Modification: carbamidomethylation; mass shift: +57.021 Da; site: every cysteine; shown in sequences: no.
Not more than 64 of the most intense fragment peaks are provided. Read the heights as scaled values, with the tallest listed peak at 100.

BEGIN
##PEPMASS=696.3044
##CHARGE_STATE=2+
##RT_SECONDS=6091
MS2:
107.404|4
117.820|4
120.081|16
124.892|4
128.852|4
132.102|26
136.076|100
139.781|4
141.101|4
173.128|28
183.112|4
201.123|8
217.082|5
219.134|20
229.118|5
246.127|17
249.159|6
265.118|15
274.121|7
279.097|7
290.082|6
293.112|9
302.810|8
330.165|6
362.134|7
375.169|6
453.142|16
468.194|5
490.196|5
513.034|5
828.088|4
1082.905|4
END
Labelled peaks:
132.102 y1
219.134 y2
293.112 b2
453.142 b3
201.123 y2-H2O
265.118 a2
217.082 internal TD
229.118 internal DL
246.127 internal CL-CO
274.121 internal CL
279.097 internal YD
290.082 internal EC
330.165 internal LTD
375.169 internal CLT
490.196 internal CLTD
136.076 imm. Y
Best candidate: YECLTDLYDSI
Chance of being right: 0.60
Other possibilities: nothing close

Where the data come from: The biological material was derived from Saccharomyces cerevisiae. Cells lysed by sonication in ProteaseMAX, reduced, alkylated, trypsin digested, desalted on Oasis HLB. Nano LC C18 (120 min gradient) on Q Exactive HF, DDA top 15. Conditions of this sample: medium: YPD. Digested with trypsin. Instrument used: Q Exactive HF.